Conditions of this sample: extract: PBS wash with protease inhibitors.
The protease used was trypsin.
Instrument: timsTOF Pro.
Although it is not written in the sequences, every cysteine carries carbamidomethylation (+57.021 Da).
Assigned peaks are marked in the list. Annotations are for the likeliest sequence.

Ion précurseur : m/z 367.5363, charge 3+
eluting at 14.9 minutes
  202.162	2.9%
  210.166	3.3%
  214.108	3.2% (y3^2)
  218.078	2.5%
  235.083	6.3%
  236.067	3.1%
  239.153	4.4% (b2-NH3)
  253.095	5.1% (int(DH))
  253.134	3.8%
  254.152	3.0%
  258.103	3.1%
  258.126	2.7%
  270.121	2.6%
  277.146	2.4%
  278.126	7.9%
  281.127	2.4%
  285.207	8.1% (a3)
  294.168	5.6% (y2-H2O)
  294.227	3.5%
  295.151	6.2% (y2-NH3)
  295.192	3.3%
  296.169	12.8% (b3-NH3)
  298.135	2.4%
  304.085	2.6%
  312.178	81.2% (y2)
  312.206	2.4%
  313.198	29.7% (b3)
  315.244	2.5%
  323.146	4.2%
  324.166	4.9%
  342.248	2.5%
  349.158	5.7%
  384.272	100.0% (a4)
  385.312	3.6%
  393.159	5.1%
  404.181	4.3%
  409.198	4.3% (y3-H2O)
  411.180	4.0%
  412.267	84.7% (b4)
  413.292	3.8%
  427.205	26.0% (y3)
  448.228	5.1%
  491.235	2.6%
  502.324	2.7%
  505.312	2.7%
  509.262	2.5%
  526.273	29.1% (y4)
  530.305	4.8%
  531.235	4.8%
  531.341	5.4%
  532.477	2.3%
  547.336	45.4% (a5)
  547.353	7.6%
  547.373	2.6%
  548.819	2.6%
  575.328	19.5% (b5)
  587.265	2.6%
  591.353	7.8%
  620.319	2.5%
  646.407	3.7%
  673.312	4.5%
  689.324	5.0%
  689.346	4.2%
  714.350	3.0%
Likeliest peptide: RVGVYVDHR 0.99
Modifications: none; Cleavages seen: 5 of 8; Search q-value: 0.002; Observed mass: 1099.587 Da; Specificity: one end was not made by the enzyme; Order taken from the database: R1-G3, H8-R9